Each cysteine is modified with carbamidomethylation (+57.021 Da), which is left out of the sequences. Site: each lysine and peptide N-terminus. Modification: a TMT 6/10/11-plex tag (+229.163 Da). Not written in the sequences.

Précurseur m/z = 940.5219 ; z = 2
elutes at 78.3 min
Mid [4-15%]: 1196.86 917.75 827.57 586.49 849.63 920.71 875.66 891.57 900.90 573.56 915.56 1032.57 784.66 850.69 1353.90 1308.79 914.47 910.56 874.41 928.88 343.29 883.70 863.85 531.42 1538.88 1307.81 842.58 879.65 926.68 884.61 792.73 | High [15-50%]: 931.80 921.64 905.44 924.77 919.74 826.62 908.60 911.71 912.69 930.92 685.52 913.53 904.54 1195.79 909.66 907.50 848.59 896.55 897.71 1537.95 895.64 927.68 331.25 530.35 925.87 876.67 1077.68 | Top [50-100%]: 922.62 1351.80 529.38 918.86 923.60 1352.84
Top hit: LADGVYTQTEATLLR, probability 99%
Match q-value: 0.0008
Specificity: one end was not made by the enzyme
Order not fixed by the main ion series: A2-D3, T7-Q8, T9-E10, A11-R15
Fragment annotation:
573.56  y5
1032.57  y9
1195.79  y10
1351.80  y12
1537.95  y14
343.29  b1
529.38  b3
586.49  b4
685.52  b5
848.59  b6
1077.68  b8
1307.81  b10
921.64  a7
931.80  precursor-H2O^2
530.35  b3+i
1196.86  y10+i
1352.84  y12+i
1538.88  y14+i

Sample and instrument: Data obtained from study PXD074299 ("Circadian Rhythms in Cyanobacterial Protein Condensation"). Species sampled: Synechococcus elongatus PCC 7942 = FACHB-805. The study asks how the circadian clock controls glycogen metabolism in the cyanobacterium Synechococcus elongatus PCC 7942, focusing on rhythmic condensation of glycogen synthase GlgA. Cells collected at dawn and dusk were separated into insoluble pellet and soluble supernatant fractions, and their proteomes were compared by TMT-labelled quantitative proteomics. Sample details: strain: PCC 7942; time: dawn; extract: soluble supernatant fraction. Peptides were produced with trypsin as the protease. Data were collected with CID fragmentation on Orbitrap Fusion Lumos. MS2 resolution: low (0.5 m/z tolerance).